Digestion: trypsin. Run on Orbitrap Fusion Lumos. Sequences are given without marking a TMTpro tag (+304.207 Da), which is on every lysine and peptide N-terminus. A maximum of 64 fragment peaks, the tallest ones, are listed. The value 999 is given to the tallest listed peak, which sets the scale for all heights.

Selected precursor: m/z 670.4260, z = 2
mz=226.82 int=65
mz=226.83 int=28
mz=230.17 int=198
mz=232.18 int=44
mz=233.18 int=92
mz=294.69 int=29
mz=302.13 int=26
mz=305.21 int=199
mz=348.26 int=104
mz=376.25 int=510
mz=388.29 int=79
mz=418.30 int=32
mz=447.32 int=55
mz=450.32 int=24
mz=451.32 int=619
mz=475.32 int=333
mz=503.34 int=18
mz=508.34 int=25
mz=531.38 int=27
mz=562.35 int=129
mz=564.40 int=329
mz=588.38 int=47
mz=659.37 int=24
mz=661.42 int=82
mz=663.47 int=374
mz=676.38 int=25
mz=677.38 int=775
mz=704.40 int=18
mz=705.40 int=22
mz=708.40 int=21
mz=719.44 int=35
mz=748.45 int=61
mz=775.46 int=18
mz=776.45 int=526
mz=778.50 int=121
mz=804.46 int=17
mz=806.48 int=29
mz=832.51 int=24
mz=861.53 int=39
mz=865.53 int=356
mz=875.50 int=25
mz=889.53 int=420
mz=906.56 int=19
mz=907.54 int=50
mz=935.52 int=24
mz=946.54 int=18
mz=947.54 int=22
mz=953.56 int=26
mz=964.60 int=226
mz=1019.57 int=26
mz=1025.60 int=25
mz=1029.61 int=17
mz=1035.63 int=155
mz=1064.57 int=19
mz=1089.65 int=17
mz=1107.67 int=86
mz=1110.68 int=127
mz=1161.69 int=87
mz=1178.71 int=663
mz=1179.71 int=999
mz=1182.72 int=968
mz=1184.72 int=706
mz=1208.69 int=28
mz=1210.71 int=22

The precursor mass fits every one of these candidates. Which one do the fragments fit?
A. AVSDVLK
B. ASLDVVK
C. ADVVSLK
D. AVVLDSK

Answer: A (AVSDVLK).

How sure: 99%
Peak assignments: {"VSD internal": 302.13, "intact tag": 305.21, "a1": 348.26, "b1": 376.25, "a2": 447.32, "y1": 451.32, "b2": 475.32, "b3": 562.35, "y2": 564.40, "b4-H2O": 659.37, "precursor-H2O++": 661.42, "y3": 663.47, "b4": 677.38, "a5": 748.45, "b5": 776.45, "y4": 778.50, "a6": 861.53, "y5": 865.53, "b6": 889.53, "y6": 964.60}
Probable co-eluting peptide: LLGMSEEETQHK (3+, m/z 670.70): b2 531.38, b4 719.44, b5 806.48, b6 935.52, b7 1064.57